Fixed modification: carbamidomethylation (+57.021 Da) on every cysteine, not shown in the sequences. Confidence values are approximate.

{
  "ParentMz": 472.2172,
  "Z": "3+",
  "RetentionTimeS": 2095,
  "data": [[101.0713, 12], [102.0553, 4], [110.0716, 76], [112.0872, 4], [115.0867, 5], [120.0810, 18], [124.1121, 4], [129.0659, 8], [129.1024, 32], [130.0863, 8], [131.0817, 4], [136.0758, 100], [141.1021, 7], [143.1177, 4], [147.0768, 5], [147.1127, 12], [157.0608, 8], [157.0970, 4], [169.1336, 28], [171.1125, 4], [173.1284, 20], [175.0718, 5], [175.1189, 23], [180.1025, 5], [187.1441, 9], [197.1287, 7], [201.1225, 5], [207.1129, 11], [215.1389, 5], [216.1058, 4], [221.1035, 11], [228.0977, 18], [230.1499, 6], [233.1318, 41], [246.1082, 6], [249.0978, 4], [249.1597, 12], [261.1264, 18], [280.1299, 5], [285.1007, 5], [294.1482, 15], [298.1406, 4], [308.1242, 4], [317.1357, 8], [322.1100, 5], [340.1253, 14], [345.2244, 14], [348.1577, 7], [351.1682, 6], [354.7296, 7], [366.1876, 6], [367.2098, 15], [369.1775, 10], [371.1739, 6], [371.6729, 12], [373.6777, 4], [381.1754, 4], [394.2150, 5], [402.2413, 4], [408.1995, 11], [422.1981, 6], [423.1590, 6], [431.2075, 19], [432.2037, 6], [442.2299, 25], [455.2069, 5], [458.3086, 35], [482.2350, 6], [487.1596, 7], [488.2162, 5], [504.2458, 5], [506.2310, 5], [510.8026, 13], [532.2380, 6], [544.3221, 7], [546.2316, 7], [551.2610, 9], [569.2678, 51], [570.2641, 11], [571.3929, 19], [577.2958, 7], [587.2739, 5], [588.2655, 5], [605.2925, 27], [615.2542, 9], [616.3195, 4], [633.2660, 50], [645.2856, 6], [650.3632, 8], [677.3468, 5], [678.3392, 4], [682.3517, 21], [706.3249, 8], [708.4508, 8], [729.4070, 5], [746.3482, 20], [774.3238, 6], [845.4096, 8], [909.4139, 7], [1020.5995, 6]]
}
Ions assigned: y1 at 147.11, y2 at 294.15, y3 at 431.21, y3^2+ at 216.11, y4 at 546.23, y5 at 633.27, y5^2+ at 317.14, y6 at 746.35, y6^2+ at 373.68, y7 at 909.41, y7^2+ at 455.21, b2 at 261.13, b3 at 348.16, b5 at 506.23, y1-H2O at 129.10, y1-NH3 at 130.09, y2-CH4SO at 230.15, y3-CH4SO at 367.21, y4-CH4SO at 482.24, y5-CH4SO at 569.27, y5-H2O at 615.25, y6-CH4SO at 682.35, y7-CH4SO at 845.41, b2-CH4SO at 197.13, b5-CH4SO at 442.23, b5-H2O at 488.22, b6-CH4SO at 605.29, a2 at 233.13, SSA-H2O internal at 228.10, SSA internal at 246.11, SDH internal at 340.13, SDHM[+15.9949] internal at 487.16, imm(H) at 110.07, imm(Y) at 136.08
Best match: M[+15.9949]LSSAYISDHM[+15.9949]K (confident)
Modified residues: oxidation on M1 and oxidation on M11
Monoisotopic mass: 1413.6268 Da
Precursor mass error: +2.1 ppm
Share of listed intensity explained: 55%
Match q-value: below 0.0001
Species: Homo sapiens
Neutral mass: 1413.630 Da

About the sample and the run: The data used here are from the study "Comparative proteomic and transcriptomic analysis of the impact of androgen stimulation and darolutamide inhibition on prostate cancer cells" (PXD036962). Taxonomy: Homo sapiens. Androgen-sensitive VCaP prostate cancer cells were stimulated with the synthetic androgen R1881 and treated with the AR antagonist darolutamide, and profiled by label-free proteomics at two time points. The study compares protein responses with transcript responses to androgen stimulation and AR inhibition. Proteins were cut into peptides with trypsin. Fragmentation by HCD; spectra measured on Q Exactive Plus.